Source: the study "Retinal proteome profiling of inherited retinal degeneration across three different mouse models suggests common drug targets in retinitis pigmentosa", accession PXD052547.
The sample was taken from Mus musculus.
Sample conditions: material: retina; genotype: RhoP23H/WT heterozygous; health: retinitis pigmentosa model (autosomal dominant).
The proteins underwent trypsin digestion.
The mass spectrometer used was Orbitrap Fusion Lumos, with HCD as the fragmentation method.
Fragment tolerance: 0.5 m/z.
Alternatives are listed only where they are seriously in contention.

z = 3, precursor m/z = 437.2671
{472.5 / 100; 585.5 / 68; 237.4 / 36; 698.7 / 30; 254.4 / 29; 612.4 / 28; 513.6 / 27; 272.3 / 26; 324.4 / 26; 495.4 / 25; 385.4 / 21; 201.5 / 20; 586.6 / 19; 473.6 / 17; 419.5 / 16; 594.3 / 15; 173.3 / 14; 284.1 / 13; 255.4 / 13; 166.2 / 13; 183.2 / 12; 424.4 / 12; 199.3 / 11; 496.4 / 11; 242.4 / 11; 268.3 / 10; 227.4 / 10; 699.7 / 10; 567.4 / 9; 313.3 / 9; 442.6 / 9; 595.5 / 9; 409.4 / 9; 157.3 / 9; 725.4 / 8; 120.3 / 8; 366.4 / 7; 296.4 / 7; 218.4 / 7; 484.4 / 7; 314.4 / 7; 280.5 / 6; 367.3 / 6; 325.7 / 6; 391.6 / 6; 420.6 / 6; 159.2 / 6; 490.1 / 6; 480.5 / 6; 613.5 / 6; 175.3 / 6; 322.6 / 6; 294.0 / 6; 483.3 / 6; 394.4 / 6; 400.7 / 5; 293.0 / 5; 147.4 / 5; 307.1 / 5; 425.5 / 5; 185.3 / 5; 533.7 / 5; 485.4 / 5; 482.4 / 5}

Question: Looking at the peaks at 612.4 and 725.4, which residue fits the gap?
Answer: With a residue mass of 113.1, leucine or isoleucine (L/I) matches the gap of 113.0.

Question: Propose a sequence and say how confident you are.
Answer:
1. EALQAVILSLPR, near certain

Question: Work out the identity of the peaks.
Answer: 157.3 = y1-H2O, 173.3 = a2, 175.3 = y1, 183.2 = b2-H2O, 254.4 = y2-H2O, 272.3 = y2, 296.4 = b3-H2O, 385.4 = y3, 424.4 = b4-H2O, 472.5 = y4, 473.6 = y4 M+1, 495.4 = b5-H2O, 513.6 = b5, 567.4 = y5-H2O, 585.5 = y5, 586.6 = y5 M+1, 612.4 = b6, 613.5 = b6 M+1, 698.7 = y6, 699.7 = y6 M+1, 725.4 = b7

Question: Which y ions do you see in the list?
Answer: y1, y2, y3, y4, y5 and y6.

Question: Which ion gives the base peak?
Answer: You are looking at y4 at m/z 472.5, which corresponds to the last 4 residues (SLPR), charge 1+.